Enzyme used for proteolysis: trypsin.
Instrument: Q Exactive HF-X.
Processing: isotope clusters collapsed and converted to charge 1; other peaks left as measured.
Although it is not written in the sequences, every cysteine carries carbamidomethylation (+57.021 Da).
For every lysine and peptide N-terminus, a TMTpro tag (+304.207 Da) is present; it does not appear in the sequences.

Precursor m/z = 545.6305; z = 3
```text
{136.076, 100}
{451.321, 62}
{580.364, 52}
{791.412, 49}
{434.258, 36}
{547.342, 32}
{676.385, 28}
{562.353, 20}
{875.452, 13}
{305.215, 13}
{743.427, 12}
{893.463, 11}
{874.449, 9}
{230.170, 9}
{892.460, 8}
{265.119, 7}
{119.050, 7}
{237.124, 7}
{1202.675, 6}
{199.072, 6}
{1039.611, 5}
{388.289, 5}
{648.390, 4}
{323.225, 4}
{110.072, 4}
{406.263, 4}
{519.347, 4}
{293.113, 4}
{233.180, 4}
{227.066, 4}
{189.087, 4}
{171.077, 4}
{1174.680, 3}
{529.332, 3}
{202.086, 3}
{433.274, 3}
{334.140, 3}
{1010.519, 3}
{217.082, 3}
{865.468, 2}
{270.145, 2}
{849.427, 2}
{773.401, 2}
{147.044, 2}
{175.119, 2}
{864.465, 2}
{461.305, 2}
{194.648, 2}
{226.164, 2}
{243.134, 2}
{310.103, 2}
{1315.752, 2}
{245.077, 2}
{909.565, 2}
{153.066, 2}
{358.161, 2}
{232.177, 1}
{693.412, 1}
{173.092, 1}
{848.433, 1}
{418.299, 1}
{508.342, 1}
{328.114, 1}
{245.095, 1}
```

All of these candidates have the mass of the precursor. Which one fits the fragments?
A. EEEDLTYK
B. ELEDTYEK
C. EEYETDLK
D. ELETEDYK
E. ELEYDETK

B, ELEDTYEK.

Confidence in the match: confident, 99%
Fragment assignments: 136.076 imm Y | 189.087 int(DT-28) | 199.072 int(DT-18) | 217.082 int(DT) | 226.164 y1^2 | 227.066 int(ED-18) | 237.124 int(TY-28) | 243.134 int(LE) | 245.077 int(ED) | 265.119 int(TY) | 293.113 int(YE) | 305.215 cleaved tag | 358.161 int(LED) | 406.263 a1 | 434.258 b1 | 451.321 y1 | 519.347 a2 | 529.332 b2-18 | 547.342 b2 | 562.353 y2-18 | 580.364 y2 | 648.390 a3 | 676.385 b3 | 743.427 y3 | 773.401 b4-18 | 791.412 b4 | 864.465 a5 | 874.449 b5-18 | 892.460 b5